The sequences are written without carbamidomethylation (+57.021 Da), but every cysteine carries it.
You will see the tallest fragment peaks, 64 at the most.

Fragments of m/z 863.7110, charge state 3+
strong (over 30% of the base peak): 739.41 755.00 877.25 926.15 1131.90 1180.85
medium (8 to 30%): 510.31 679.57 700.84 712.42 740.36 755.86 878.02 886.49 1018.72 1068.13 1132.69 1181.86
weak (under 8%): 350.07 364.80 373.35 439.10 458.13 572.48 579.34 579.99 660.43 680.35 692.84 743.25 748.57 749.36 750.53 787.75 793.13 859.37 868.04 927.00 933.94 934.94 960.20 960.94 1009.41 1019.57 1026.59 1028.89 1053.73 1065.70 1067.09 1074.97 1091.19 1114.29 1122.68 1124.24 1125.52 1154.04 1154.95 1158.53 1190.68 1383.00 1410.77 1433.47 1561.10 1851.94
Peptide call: TKPEPADPAS[Phospho]DQDNEADAASRPAR
Confidence: 95%
Modifications: phosphorylation on S10
Chemical formula: C101H162N33O45P
Monoisotopic mass: 2588.1140 Da
Share of listed intensity explained: 66%
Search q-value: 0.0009
Stretches of unproven order: T1-K2, P5-D7, A9-D11, Q12-D17, A18-R24
Interpreted peaks: y7 2+ (364.80) | y20-H3PO4 3+ or y19 3+ (679.57) | y13 2+ (700.84) | y20 3+ (712.42) | b7 (739.41) | b7 M+1 (740.36) | y21 3+ or y22-H3PO4 3+ (755.00) | y15-H3PO4 2+ (793.13) | y16 2+ (877.25) | y17 2+ (926.15) | y20-H3PO4 2+ or y19 2+ (1018.72) | y10-NH3 (1026.59) | b21-H3PO4 2+ (1074.97) | y21 2+ (1131.90) | y22 2+ (1180.85)

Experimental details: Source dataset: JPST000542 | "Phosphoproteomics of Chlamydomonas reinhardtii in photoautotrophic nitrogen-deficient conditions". Sample conditions: organism: Chlamydomonas reinhardtii; material: cells; genotype: tar1-1 mutant; medium: photoautotrophic, nitrogen-deficient, air with 5% CO2. Digested with trypsin. The experiment used LTQ Orbitrap as its mass spectrometer. Fragment tolerance: 0.5 m/z.